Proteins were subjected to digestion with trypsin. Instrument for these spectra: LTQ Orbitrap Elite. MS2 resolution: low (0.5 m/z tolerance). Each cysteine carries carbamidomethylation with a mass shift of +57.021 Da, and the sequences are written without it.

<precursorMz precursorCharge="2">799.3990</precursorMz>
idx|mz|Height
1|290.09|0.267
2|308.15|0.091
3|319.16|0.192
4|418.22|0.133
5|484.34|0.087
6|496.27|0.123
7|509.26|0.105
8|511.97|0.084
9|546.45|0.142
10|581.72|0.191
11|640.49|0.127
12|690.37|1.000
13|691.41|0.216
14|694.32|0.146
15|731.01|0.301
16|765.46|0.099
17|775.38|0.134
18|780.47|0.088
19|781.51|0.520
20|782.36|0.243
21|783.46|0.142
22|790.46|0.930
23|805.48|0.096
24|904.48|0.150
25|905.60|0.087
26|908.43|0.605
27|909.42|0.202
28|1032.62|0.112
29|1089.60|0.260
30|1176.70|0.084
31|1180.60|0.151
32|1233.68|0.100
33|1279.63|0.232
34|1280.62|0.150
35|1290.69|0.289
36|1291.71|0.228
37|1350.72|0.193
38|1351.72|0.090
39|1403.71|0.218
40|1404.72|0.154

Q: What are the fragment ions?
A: 319.16 = y3 +ATK | 418.22 = y4 +V | 690.37 = y8 | 805.48 = y9 +D | 904.48 = y10 +V | 1032.62 = y12 +GA | 1089.60 = y13 +G | 1176.70 = y14 +S | 1233.68 = y15 +G | 1290.69 = y16 +G | 1403.71 = y17 +L | 731.01 = y18^2 +G | 308.15 = b3 +HGL | 509.26 = b6 +GGS | 694.32 = b9 +GGA | 908.43 = b11 +VD | 511.97 = b13^2 +GG | 1180.60 = b15 +SA | 1279.63 = b16 +V | 640.49 = b16^2 | 1350.72 = b17 +A | 290.09 = b3-H2O | 775.38 = b10-H2O | 765.46 = a10 | 790.46 = p-H2O^2 | 691.41 = y8 isotope | 905.60 = y10 isotope | 909.42 = b11 isotope | 1280.62 = b16 isotope | 1291.71 = y16 isotope | 1351.72 = b17 isotope | 1404.72 = y17 isotope

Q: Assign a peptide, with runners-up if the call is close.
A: HGLGGSGGAVDGGSAVATK
Posterior probability: 99%
Other contenders: none close

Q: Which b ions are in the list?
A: b3, b6, b9, b11, b13, b15, b16 and b17.